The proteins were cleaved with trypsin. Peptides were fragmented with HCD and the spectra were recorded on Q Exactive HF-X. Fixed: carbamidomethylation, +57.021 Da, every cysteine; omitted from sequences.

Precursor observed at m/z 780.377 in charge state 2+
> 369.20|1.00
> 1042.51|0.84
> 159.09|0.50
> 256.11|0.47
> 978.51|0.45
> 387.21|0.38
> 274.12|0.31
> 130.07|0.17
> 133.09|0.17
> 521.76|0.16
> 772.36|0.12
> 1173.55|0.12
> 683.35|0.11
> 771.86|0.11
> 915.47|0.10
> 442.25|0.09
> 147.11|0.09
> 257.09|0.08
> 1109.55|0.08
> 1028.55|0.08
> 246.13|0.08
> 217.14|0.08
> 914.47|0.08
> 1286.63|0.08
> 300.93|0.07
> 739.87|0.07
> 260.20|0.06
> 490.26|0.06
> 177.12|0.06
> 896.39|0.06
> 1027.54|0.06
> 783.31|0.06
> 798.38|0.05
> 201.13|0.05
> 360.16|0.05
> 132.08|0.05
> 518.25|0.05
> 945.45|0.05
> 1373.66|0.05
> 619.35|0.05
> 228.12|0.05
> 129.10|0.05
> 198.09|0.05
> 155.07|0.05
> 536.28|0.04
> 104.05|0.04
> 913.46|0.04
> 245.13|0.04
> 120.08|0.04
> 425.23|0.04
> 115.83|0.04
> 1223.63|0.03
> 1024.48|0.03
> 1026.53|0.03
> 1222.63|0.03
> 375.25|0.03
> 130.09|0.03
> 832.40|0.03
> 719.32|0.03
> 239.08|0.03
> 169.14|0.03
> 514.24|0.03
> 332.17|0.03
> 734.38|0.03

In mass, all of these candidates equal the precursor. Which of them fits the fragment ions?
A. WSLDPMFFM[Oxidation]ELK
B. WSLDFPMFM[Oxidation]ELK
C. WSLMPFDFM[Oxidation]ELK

Choice C, WSLMPFDFM[Oxidation]ELK. How many b and y ions match? 9 for A, 9 for B and 13 for C.

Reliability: firm
Peak assignments: {"147.11": "y1+", "260.20": "y2+", "536.28": "y4+", "683.35": "y5+", "798.38": "y6+", "945.45": "y7+", "1042.51": "y8+", "521.76": "y8++", "1173.55": "y9+", "1286.63": "y10+", "1373.66": "y11+", "274.12": "b2+", "387.21": "b3+", "518.25": "b4+", "1024.48": "b8+", "129.10": "y1-H2O+", "130.09": "y1-NH3+", "619.35": "y5-CH4SO+", "734.38": "y6-CH4SO+", "978.51": "y8-CH4SO+", "1109.55": "y9-CH4SO+", "1222.63": "y10-CH4SO+", "256.11": "b2-H2O+", "369.20": "b3-H2O+", "246.13": "a2+", "490.26": "a4+", "771.86": "parent-NH3++", "201.13": "int. SL", "217.14": "int. LM-CO", "245.13": "int. LM", "332.17": "int. SLM", "360.16": "int. PFD", "783.31": "int. PFDFM[Oxidation]E", "104.05": "imm M", "120.08": "imm F", "159.09": "imm W", "772.36": "parent-NH3++ M+1", "1223.63": "y10-CH4SO+ M+1"}